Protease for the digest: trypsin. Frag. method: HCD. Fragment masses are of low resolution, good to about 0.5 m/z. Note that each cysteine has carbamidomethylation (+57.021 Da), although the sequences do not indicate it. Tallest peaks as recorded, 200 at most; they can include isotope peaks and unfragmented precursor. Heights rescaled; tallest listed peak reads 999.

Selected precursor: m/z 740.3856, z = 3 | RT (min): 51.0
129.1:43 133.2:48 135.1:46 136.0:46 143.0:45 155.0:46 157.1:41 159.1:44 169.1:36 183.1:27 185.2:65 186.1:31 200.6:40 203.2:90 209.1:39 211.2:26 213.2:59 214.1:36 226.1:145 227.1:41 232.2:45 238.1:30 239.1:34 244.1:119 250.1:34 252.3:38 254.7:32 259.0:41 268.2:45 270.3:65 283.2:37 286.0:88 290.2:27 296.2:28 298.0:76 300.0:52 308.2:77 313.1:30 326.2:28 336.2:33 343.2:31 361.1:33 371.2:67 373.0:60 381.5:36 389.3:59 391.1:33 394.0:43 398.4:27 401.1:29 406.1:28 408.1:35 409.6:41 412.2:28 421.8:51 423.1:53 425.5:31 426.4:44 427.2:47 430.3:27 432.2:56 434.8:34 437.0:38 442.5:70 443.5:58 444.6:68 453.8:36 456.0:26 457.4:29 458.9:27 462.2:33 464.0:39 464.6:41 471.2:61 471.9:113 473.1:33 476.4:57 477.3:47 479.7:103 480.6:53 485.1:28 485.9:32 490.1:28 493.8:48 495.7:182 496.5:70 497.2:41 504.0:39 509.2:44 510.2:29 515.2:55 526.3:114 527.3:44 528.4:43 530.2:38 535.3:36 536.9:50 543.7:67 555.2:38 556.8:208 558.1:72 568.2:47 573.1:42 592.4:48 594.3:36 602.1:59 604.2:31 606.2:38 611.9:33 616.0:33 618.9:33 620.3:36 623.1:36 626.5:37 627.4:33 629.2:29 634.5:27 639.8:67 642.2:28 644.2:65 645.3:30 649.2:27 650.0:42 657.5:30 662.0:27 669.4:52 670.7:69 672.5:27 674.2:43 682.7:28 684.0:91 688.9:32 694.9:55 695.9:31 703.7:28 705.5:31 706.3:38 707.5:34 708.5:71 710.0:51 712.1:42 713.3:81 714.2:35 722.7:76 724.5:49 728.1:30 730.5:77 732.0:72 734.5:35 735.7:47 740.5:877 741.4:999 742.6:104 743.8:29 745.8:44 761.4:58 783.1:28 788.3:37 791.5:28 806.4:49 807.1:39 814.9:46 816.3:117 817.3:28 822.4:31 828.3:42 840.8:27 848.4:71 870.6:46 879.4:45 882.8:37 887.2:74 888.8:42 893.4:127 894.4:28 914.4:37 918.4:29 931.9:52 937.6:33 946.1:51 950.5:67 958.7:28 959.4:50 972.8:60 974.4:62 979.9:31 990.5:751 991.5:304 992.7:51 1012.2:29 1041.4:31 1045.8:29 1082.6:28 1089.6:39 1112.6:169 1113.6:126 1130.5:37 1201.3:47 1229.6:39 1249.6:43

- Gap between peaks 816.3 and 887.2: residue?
  Subtraction gives 70.9, which matches the residue mass of alanine (A) (71.0).

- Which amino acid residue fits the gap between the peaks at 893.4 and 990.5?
  A gap of 97.1 fits proline (P), residue mass 97.1.

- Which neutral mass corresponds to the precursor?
  It comes to 2218.135 Da, via (m/z − 1.00728) × 3.

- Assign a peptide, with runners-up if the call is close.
  - AREDSQEAAATVPSTIQFGLK, confident, 99%

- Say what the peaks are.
  444.6 is b8++ | 479.7 is b9++ | 495.7 is y9++ | 556.8 is b11-H2O++ | 806.4 is y7 | 816.3 is b7 | 817.3 is b7 M+1 | 887.2 is b8 | 893.4 is y8 | 894.4 is y8 M+1 | 990.5 is y9 | 991.5 is y9 M+1 | 1089.6 is y10

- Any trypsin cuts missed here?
  Number missed: 1, directly after R2.

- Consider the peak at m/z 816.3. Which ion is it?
  m/z 816.3 is assigned as b7, that is, the first 7 residues (AREDSQE), charge 1+.